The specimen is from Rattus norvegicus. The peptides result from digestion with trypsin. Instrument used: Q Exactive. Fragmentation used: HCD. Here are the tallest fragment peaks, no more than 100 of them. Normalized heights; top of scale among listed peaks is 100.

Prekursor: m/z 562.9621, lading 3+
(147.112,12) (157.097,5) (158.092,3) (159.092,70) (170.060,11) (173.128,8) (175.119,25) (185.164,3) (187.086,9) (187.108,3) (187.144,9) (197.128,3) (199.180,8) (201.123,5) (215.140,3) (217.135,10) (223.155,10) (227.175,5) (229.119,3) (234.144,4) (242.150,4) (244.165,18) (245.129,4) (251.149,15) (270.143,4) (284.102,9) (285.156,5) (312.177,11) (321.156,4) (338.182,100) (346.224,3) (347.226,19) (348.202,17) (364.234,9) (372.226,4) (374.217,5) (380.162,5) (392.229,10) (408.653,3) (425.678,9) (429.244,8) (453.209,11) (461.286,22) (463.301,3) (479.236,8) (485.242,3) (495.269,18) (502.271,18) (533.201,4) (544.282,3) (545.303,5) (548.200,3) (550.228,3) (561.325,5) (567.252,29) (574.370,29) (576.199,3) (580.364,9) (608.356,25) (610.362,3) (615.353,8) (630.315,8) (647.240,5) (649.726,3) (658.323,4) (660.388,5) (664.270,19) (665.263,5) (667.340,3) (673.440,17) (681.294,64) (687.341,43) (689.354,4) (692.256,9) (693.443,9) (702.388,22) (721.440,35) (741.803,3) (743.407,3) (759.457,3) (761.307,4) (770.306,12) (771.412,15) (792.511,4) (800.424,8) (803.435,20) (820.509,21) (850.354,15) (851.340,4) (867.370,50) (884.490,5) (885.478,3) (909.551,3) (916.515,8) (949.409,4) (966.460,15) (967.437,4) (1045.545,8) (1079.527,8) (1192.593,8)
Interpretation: FPLHLLVWNNDYR (99%)
Modified residues: none | Molecular formula: C81H115N21O19 | Precursor mass error: -2.0 ppm | Intensity explained: 58% | Bond coverage: 10 of 12 | Measured neutral mass: 1685.864 Da | Residues whose order the peaks leave open: F1-P2, L3-H4
Marked peaks: 338.182 (y(2)); 159.092 (W immonium); 681.294 (y(5)); 867.370 (y(6)); 721.440 (b(6)); 574.370 (internal-PLHLL); 567.252 (y(4)); 175.119 (y(1)); 608.356 (b(5)); 461.286 (internal-PLHL); 820.509 (b(7)); 664.270 (y(5)-NH3); 495.269 (b(4)); 673.440 (internal-PLHLLV); 348.202 (internal-PLH); 850.354 (y(6)-NH3); 251.149 (internal-LH); 453.209 (y(3)); 223.155 (internal-LH-CO); 217.135 (a(2)); 425.678 (y(6)-NH3^2); 693.443 (a(6)); 364.234 (internal-LHL); 580.364 (a(5)); 1079.527 (y(8)); 199.180 (internal-LL-CO); 227.175 (internal-LL); 792.511 (a(7)); 949.409 (y(7)-NH3); 321.156 (y(2)-NH3); 245.129 (b(2)); 463.301 (internal-HLLV); 550.228 (y(4)-NH3); 158.092 (y(1)-NH3)